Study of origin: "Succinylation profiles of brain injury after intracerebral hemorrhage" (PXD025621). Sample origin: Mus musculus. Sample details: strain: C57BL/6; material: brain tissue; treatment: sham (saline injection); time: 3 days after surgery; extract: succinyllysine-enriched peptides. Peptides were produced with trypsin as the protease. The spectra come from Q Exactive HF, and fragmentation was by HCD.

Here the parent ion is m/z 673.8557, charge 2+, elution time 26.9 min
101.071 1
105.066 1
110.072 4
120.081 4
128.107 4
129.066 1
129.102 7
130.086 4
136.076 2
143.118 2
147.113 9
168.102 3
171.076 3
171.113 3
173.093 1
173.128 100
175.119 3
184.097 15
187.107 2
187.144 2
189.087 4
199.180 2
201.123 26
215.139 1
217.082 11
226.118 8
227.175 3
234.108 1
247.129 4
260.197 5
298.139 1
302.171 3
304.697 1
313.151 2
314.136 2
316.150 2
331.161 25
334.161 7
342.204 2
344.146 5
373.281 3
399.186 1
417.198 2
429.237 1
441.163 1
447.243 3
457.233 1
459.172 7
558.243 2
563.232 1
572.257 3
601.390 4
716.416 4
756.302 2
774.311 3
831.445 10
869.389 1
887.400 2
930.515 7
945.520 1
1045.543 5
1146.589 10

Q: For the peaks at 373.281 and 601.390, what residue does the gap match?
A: gap=228.109; residue=lysine (K) with succinylation; residue mass=228.111

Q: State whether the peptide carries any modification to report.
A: Yes, the peptide bears succinylation on K8.

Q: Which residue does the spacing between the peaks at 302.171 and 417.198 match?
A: They sit 115.027 apart, and that matches aspartate (D) (residue mass 115.027).

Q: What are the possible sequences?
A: SITDVDDK[Succinyl]IIK [90%]

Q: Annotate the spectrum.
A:
129.10 y1-H2O
130.09 y1-NH3
147.11 y1
173.13 a2
187.14 int(IT-CO)
189.09 int(TD-CO)
199.18 int(II-CO)
201.12 b2
215.14 int(IT)
217.08 int(TD)
227.18 int(II)
260.20 y2
298.14 int(TDV-H2O)
302.17 b3
316.15 int(TDV)
342.20 int(K[Succinyl]I)
344.15 int(DK[Succinyl])
373.28 y3
399.19 b4-H2O
417.20 b4
429.24 int(ITDV)
457.23 int(DK[Succinyl]I)
459.17 int(DDK[Succinyl])
558.24 int(VDDK[Succinyl])
572.26 int(DDK[Succinyl]I)
601.39 y4
716.42 y5
831.45 y6
930.52 y7
1045.54 y8
1146.59 y9

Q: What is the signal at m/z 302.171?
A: m/z 302.171: b3, the first 3 residues (SIT), charge 1+.

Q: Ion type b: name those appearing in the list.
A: b2, b3 and b4.

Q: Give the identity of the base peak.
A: The ion a2 gives the peak at m/z 173.128; it corresponds to the first 2 residues (SI), charge 1+, minus CO.

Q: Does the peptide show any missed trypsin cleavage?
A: None were missed.